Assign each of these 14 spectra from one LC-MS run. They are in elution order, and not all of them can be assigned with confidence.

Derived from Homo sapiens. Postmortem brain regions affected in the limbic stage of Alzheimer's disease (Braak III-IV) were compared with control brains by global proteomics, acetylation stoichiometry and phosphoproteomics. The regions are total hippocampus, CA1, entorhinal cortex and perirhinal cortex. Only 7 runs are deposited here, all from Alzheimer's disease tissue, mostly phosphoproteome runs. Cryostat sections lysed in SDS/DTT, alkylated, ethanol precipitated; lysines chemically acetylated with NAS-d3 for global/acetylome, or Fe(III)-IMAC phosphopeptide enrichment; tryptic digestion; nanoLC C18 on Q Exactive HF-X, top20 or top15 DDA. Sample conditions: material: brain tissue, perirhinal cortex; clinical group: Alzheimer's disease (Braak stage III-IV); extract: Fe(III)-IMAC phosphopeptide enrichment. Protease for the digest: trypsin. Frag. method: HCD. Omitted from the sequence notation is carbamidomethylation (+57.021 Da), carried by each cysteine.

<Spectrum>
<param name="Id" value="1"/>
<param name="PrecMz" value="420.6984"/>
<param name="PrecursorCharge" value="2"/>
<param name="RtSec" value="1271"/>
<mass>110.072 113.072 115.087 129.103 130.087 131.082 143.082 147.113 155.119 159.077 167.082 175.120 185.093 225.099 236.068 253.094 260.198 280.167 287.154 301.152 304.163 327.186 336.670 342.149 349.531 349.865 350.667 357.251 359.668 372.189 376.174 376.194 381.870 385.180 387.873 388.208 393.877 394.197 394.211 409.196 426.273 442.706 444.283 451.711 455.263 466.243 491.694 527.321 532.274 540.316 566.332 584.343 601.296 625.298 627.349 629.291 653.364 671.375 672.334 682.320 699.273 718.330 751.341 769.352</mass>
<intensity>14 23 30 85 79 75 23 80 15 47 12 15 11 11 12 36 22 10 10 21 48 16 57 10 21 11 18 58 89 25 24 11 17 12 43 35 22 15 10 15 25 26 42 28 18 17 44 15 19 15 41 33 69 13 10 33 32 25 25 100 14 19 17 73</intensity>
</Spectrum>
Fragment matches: y1 at 147.113, y2 at 260.198, y3 at 357.251, y5 at 625.298, y6 at 682.320, y7 at 769.352, y7²⁺ at 385.180, b2 at 159.077, y1-H2O at 129.103, y1-NH3 at 130.087, y4-H3PO4 at 426.273, y5-H3PO4 at 527.321, y6-H3PO4 at 584.343, y7-H3PO4 at 671.375, y7-H2O at 751.341, y7-H2O²⁺ at 376.174, a2 at 131.082
Leading candidate: ASGTS[Phospho]PLK
Assignment confidence: 90%
Lower-ranked matches: ASGT[Phospho]SPLK, 5%
Same sequence; the site is what is uncertain.
Chemical formula: C32H58N9O15P
Calculated monoisotopic mass: 839.3790 Da

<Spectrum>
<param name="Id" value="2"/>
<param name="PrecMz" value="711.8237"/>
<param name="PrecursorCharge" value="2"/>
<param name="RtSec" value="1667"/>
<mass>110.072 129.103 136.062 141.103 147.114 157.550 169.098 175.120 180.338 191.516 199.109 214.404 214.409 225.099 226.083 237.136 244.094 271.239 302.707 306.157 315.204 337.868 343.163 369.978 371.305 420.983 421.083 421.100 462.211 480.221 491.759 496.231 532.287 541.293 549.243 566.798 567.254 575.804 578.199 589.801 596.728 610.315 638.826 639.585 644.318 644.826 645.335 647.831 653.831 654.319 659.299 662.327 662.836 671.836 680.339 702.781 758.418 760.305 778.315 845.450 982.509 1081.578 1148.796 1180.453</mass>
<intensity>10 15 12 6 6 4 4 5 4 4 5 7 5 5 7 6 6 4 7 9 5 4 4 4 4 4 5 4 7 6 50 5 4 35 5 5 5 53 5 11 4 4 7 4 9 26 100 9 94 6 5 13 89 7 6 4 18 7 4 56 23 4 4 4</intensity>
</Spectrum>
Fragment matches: y1 at 175.120, y6 at 645.335, y7 at 758.418, y8 at 845.450, y9 at 982.509, y9²⁺ at 491.759, y10 at 1081.578, y10²⁺ at 541.293, b5 at 578.199, b7 at 778.315, y10-H2O²⁺ at 532.287, y11-H3PO4²⁺ at 575.804, y12-H2O²⁺ at 659.299, b3-H3PO4 at 244.094, b4-H3PO4 at 343.163, b5-H3PO4 at 480.221, b6-H3PO4 at 567.254, b7-H3PO4 at 680.339, b7-H2O at 760.305, prec-H3PO4²⁺ at 662.836, HS internal at 225.099, VH internal at 237.136, immonium H at 110.072
Leading candidate: SSS[Phospho]VHSIPSTANR
Assignment confidence: 85%
Lower-ranked matches: S[Phospho]SSVHSIPSTANR, 10%
Same sequence; the site is what is uncertain.
Chemical formula: C54H92N19O24P
Calculated monoisotopic mass: 1421.6300 Da

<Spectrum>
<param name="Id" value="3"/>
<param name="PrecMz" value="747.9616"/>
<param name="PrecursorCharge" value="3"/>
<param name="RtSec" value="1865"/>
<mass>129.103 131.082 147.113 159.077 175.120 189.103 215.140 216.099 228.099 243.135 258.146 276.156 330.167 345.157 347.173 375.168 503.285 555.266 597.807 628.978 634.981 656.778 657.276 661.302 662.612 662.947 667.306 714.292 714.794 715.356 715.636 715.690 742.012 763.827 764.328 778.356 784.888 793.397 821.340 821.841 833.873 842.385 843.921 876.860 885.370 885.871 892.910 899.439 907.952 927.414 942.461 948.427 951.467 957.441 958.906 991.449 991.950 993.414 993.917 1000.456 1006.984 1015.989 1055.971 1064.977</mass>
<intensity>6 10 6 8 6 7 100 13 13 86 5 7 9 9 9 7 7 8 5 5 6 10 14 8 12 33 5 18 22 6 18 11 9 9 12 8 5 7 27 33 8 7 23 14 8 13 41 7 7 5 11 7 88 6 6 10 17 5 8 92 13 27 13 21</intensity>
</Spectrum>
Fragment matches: y1 at 175.120, y4 at 555.266, y11²⁺ at 656.778, y12²⁺ at 714.292, y13²⁺ at 763.827, y14²⁺ at 821.340, y15²⁺ at 885.370, y16²⁺ at 958.906, b2 at 159.077, y15-NH3²⁺ at 876.860, y17-H3PO4²⁺ at 993.414, b3-H3PO4 at 228.099, b4-H3PO4 at 375.168, a2 at 131.082, y11²⁺ isotope at 657.276, y12²⁺ isotope at 714.794, y13²⁺ isotope at 764.328, y14²⁺ isotope at 821.841, y15²⁺ isotope at 885.871, y17-H3PO4²⁺ isotope at 993.917
Leading candidate: SAS[Phospho]FQDVDTANSSCHHQDR
Assignment confidence: 85%
Chemical formula: C85H129N30O38PS
Calculated monoisotopic mass: 2240.8542 Da

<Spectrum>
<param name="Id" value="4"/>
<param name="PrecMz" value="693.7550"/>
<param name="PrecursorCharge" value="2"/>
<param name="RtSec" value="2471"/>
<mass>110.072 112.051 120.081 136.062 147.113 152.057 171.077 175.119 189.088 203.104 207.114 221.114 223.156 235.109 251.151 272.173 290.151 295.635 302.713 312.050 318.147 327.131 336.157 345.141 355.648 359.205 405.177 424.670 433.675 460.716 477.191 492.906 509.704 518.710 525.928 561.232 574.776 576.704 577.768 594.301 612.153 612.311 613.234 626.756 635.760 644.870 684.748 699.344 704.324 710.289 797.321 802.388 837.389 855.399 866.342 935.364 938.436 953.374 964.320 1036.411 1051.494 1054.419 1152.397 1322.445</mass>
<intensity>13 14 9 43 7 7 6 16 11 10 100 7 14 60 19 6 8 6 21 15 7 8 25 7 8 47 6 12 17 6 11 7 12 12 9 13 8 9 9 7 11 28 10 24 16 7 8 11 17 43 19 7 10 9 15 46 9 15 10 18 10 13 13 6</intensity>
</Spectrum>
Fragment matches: y1 at 175.119, y3 at 359.205, y5 at 613.234, y6 at 710.289, y6²⁺ at 355.648, y7 at 797.321, y8 at 964.320, y10 at 1152.397, y10²⁺ at 576.704, b2 at 235.109, b3 at 336.157, y6-H3PO4 at 612.311, y7-H3PO4 at 699.344, y8-H3PO4 at 866.342, y8-H3PO4²⁺ at 433.675, y9-H3PO4 at 953.374, y9-H3PO4²⁺ at 477.191, y10-H3PO4 at 1054.419, b3-H2O at 318.147, b4-H2O at 405.177, a2 at 207.114, prec-H2O²⁺ at 684.748, TS-H2O internal at 171.077, TS internal at 189.088, immonium F at 120.081
Leading candidate: SFTSS[Phospho]SPSS[Phospho]PSR
Assignment confidence: 90%
Lower-ranked matches: SFTSS[Phospho]SPS[Phospho]SPSR, 10%
Same sequence; the site is what is uncertain.
Chemical formula: C50H81N15O27P2
Calculated monoisotopic mass: 1385.4902 Da

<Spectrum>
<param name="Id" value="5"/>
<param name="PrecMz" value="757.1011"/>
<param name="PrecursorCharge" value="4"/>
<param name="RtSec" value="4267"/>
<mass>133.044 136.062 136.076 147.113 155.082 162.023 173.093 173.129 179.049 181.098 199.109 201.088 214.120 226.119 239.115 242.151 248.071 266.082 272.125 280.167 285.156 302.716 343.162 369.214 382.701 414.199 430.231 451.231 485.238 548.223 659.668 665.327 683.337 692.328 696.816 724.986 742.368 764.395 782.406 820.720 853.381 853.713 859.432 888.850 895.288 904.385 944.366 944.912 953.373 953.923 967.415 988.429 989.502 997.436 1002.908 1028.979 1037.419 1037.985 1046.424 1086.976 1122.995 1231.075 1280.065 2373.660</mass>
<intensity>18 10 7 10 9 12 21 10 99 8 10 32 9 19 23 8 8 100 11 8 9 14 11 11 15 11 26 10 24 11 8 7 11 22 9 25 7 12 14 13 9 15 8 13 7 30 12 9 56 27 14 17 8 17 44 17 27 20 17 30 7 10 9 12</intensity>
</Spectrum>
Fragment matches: y1 at 147.113, y4 at 430.231, y9 at 967.415, y21²⁺ at 1086.976, y21³⁺ at 724.986, b2 at 201.088, b3 at 272.125, b4 at 343.162, b5 at 414.199, b6 at 485.238, b8 at 683.337, b9 at 782.406, y21-H3PO4²⁺ at 1037.985, b8-H2O at 665.327, b9-H2O at 764.395, b12-H2O at 989.502, a2 at 173.093, AAA internal at 214.120, APG internal at 226.119, AAAA internal at 285.156, APTV internal at 369.214, PGPAQ internal at 451.231
Leading candidate: AEAAAAPTVAPGPAQPGHVS[Phospho]PTPATTS[Phospho]PGEK
Assignment confidence: 40%
Lower-ranked matches: AEAAAAPTVAPGPAQPGHVSPT[Phospho]PATTS[Phospho]PGEK, 25%; AEAAAAPTVAPGPAQPGHVS[Phospho]PTPATT[Phospho]SPGEK, 5%; AEAAAAPTVAPGPAQPGHVS[Phospho]PTPAT[Phospho]TSPGEK, 5%
Same sequence; the site is what is uncertain.

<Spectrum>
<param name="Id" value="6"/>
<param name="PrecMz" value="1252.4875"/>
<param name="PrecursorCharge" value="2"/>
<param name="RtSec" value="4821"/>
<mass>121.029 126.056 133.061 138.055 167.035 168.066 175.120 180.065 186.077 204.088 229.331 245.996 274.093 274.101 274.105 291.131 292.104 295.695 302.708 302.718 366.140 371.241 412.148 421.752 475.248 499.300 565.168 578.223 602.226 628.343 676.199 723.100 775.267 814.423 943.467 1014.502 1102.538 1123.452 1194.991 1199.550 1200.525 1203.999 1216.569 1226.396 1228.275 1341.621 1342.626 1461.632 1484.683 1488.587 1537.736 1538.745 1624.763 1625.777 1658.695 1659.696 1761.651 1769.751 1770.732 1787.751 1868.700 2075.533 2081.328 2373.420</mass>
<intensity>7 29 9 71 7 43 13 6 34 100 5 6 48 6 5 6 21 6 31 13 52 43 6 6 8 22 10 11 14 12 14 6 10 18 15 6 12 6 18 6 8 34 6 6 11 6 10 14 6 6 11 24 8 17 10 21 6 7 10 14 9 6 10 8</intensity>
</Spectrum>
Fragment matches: y1 at 175.120, y3 at 371.241, y4 at 499.300, y5 at 628.343, y6 at 814.423, y7 at 943.467, y8 at 1014.502, y10 at 1216.569, b3 at 274.105, y14-H2O at 1658.695, y14-NH3 at 1659.696, y15-NH3 at 1787.751, b6-H3PO4 at 602.226
Leading candidate: SADCS[Phospho]VQTDDEDSAEWEQPVR
Assignment confidence: 55%
Lower-ranked matches: SADCSVQT[Phospho]DDEDSAEWEQPVR, 25%; S[Phospho]ADCSVQTDDEDSAEWEQPVR, 20%
Same sequence; the site is what is uncertain.

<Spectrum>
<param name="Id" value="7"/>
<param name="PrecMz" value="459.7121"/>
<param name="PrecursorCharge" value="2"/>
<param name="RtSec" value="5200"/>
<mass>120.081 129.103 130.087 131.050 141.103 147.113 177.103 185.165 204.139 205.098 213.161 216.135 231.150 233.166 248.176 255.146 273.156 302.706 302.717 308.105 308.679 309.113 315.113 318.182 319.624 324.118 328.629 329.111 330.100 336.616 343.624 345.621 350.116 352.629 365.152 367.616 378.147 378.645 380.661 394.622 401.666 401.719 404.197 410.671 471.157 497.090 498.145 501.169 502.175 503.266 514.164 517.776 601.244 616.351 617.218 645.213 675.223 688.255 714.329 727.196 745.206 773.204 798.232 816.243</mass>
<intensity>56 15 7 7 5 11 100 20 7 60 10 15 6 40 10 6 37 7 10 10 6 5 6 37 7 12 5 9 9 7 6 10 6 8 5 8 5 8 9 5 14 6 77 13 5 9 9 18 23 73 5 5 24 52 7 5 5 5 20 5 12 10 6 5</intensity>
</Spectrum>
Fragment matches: y1 at 147.113, y4 at 502.175, y5 at 601.244, y6 at 714.329, b2 at 205.098, b3 at 318.182, y1-H2O at 129.103, y1-NH3 at 130.087, y2-H3PO4 at 216.135, y3-H3PO4 at 273.156, y4-H3PO4 at 404.197, y5-H3PO4 at 503.266, y6-H3PO4 at 616.351, y6-H3PO4²⁺ at 308.679, a2 at 177.103, LV-CO internal at 185.165, LV internal at 213.161, immonium F at 120.081
Leading candidate: GFLVMGS[Phospho]K
Assignment confidence: 99%
Chemical formula: C38H64N9O13PS
Calculated monoisotopic mass: 917.4082 Da

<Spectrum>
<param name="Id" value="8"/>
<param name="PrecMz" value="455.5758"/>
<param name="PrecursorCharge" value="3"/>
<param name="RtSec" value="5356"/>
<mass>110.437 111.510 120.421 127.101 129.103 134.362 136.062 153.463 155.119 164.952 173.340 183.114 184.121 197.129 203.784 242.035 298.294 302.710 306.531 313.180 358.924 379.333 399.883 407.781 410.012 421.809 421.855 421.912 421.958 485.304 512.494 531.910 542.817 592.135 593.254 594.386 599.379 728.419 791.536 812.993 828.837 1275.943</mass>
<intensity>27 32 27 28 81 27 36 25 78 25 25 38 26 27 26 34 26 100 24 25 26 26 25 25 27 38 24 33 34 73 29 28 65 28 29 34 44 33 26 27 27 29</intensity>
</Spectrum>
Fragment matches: y5 at 599.379, y6 at 728.419, y8²⁺ at 485.304, y9²⁺ at 542.817, y1-H2O at 129.103, b2-H3PO4 at 183.114
Leading candidate: S[Phospho]LDIKEPEILK
Assignment confidence: 90%
Chemical formula: C58H102N13O22P
Calculated monoisotopic mass: 1363.7000 Da

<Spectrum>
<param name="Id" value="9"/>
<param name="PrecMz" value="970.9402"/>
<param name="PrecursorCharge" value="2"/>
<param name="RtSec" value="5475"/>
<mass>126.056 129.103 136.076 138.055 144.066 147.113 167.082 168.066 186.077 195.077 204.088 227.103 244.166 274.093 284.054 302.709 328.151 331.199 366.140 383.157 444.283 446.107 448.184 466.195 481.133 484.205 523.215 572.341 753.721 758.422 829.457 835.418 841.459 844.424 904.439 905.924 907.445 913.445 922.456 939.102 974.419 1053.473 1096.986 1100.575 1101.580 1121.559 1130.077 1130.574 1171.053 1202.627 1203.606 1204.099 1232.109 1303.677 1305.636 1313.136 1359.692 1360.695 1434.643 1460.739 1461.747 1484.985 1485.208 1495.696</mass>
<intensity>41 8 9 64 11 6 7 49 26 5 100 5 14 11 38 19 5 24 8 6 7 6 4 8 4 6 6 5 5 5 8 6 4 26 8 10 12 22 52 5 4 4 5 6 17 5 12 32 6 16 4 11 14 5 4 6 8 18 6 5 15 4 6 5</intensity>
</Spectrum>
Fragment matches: y1 at 147.113, y2 at 244.166, y3 at 331.199, y4 at 444.283, y5 at 572.341, y6 at 758.422, y7 at 829.457, y10 at 1100.575, y13 at 1359.692, y14 at 1460.739, b4 at 481.133, y1-H2O at 129.103, b4-H3PO4 at 383.157, b5-H3PO4 at 484.205
Leading candidate: S[Phospho]SPETGTTGDVAWQISPK
Assignment confidence: 65%
Lower-ranked matches: SS[Phospho]PETGTTGDVAWQISPK, 25%
Same sequence; the site is what is uncertain.

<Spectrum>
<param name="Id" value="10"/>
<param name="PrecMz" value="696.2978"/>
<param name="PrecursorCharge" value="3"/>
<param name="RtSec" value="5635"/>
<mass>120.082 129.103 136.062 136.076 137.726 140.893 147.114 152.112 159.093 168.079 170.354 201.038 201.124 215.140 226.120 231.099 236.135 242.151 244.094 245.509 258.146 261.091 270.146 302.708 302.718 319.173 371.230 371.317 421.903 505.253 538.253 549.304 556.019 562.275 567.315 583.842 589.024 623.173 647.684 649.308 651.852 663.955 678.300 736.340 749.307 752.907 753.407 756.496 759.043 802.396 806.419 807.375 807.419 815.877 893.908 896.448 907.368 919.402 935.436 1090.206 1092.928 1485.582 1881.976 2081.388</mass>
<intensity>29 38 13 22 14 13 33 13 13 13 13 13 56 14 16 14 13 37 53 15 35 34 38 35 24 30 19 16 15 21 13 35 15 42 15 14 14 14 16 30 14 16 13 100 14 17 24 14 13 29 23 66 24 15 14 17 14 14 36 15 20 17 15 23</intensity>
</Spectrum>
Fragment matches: y3 at 319.173, y4 at 505.253, y5 at 562.275, y6 at 649.308, y7 at 736.340, y8 at 807.375, y9 at 935.436, b3-H3PO4 at 270.146, b6-H3PO4 at 567.315, immonium W at 159.093
Leading candidate: S[Phospho]SLPSLDDQEQASSGWGSR
Assignment confidence: 45%
Lower-ranked matches: SS[Phospho]LPSLDDQEQASSGWGSR, 35%; SSLPS[Phospho]LDDQEQASSGWGSR, 15%
Same sequence; the site is what is uncertain.

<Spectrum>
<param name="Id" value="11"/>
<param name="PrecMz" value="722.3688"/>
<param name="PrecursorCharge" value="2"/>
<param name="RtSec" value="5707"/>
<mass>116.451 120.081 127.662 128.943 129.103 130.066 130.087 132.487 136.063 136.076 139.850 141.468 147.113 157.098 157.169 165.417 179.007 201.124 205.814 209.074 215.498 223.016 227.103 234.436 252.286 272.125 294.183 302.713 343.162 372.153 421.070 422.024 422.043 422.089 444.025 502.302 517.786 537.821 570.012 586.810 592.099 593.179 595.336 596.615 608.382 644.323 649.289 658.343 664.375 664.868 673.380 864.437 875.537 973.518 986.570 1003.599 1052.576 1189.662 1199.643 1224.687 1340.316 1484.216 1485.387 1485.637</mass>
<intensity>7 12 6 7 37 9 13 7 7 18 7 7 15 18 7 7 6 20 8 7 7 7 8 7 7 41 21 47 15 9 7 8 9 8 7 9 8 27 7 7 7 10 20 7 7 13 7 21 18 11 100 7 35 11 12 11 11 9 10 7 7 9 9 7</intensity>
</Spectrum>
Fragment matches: y1 at 147.113, y2 at 294.183, y8 at 973.518, y10²⁺ at 586.810, y11²⁺ at 644.323, b2 at 157.098, b3 at 272.125, b4 at 343.162, y1-NH3 at 130.087, y8-H3PO4 at 875.537, y9-H3PO4 at 1003.599, y9-H3PO4²⁺ at 502.302, y10-H3PO4²⁺ at 537.821, y11-H3PO4 at 1189.662, y11-H3PO4²⁺ at 595.336, b11-H3PO4 at 1052.576, b12-H3PO4 at 1199.643, a2 at 129.103, prec-H3PO4²⁺ at 673.380, DAQG internal at 372.153, immonium F at 120.081
Leading candidate: GVDAQGTLS[Phospho]KIFK
Assignment confidence: 70%
Lower-ranked matches: GVDAQGT[Phospho]LSKIFK, 30%
Same sequence; the site is what is uncertain.

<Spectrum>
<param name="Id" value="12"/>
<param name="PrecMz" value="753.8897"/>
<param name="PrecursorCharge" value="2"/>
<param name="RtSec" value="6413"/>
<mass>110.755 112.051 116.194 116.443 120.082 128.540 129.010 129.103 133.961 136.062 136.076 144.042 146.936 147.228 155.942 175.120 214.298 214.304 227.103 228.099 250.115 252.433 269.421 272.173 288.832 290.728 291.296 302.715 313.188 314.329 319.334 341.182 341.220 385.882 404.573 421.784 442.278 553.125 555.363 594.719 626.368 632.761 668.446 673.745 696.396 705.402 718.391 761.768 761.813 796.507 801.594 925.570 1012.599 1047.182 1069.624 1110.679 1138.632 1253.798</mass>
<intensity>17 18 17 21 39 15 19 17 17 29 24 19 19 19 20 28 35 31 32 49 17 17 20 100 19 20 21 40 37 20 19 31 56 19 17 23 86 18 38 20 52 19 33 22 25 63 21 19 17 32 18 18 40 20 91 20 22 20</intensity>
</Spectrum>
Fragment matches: y1 at 175.120, y2 at 272.173, y4 at 442.278, y5 at 555.363, y6 at 668.446, y7 at 796.507, b3-H3PO4 at 228.099, b4-H3PO4 at 341.182
Leading candidate: S[Phospho]ASLGSQQLLGLPR
Assignment confidence: 50%
Lower-ranked matches: SAS[Phospho]LGSQQLLGLPR, 30%; SASLGS[Phospho]QQLLGLPR, 15%
Same sequence; the site is what is uncertain.

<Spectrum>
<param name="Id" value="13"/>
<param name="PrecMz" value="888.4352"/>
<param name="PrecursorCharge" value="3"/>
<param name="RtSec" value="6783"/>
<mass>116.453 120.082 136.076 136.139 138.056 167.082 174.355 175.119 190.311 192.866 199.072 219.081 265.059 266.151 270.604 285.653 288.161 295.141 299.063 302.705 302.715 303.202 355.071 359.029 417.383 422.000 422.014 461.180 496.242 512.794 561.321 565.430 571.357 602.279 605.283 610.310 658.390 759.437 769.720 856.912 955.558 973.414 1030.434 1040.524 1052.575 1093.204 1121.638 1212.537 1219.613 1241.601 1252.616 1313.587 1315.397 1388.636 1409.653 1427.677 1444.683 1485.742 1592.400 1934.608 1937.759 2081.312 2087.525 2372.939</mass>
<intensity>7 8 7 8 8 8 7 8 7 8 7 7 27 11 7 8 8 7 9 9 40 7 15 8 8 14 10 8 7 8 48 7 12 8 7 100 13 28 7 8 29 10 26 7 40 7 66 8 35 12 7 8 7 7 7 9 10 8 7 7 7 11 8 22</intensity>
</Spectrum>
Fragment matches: y1 at 175.119, y5 at 571.357, y6 at 658.390, y7 at 759.437, y9 at 955.558, y11 at 1219.613, y11²⁺ at 610.310, b9 at 973.414, b10 at 1030.434, b14 at 1444.683, y10-H3PO4²⁺ at 512.794, y11-H3PO4 at 1121.638, y11-H3PO4²⁺ at 561.321, b5-H2O at 496.242, b12-H2O at 1212.537, b13-H2O at 1313.587, PS[Phospho] internal at 265.059, PS[Phospho]PV internal at 461.180
Leading candidate: EPTSVSENEGISTIPS[Phospho]PVTSPVLSR
Assignment confidence: 90%
Chemical formula: C110H184N29O45P
Calculated monoisotopic mass: 2662.2739 Da

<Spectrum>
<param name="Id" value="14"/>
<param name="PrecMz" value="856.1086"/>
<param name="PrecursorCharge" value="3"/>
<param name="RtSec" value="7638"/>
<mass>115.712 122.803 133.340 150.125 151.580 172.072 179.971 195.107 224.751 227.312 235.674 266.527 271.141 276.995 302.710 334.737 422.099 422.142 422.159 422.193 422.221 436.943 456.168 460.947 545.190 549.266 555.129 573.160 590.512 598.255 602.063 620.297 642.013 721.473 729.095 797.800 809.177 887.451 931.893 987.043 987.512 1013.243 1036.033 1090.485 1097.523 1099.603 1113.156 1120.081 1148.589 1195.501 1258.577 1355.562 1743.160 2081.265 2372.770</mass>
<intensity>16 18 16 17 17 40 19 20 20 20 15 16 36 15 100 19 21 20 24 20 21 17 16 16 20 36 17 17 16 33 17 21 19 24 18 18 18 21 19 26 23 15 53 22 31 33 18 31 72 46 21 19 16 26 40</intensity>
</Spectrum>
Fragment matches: y15²⁺ at 887.451, y17²⁺ at 987.512, y18²⁺ at 1036.033, y20²⁺ at 1120.081, y21²⁺ at 1148.589, b2 at 172.072, b3 at 271.141, y18-H3PO4²⁺ at 987.043, y21-H3PO4²⁺ at 1099.603
Leading candidate: NGVGPAPSLSELDLRPPS[Phospho]PINLSR
Assignment confidence: 40%
Lower-ranked matches: NGVGPAPSLSELDLRPPSPINLS[Phospho]R, 40%; NGVGPAPSLS[Phospho]ELDLRPPSPINLSR, 10%
Same sequence; the site is what is uncertain.